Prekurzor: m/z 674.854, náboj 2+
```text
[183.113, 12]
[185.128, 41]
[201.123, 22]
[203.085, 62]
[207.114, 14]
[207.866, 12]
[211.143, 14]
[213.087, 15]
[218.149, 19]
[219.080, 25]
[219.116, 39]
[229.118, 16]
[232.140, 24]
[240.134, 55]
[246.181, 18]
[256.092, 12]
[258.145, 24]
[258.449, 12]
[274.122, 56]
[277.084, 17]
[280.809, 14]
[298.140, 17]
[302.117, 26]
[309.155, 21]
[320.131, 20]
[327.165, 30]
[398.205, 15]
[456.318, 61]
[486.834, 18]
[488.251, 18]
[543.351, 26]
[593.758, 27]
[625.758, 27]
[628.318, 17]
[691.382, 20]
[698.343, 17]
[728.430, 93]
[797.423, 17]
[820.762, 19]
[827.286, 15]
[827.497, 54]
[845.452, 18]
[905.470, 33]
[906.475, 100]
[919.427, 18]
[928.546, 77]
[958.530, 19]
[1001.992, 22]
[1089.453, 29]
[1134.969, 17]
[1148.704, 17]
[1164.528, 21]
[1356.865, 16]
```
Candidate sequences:
* MAAM[+15.9949]TVANSPLVK | secure
PTMs: oxidation on M4
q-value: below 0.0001
From protein: Arginine biosynthesis bifunctional protein ArgJ (argJ, P59611)
Species: Chlorobaculum tepidum
Precursor neutral mass: 1347.693 Da
Order not shown by the fragments: M1-A2, A7-N8, P10-L11, V12-K13
Interpreted peaks: 203.09 (b2), 246.18 (y2), 274.12 (b3), 456.32 (y4), 543.35 (y5), 728.43 (y7), 827.50 (y8), 928.55 (y9)

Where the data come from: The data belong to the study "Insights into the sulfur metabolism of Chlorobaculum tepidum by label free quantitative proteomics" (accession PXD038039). Taxon: Chlorobaculum tepidum TLS. Experimental condition: material: whole cell lysate; time: 40 hours post incubation. Protease for the digest: trypsin. Acquired with HCD fragmentation.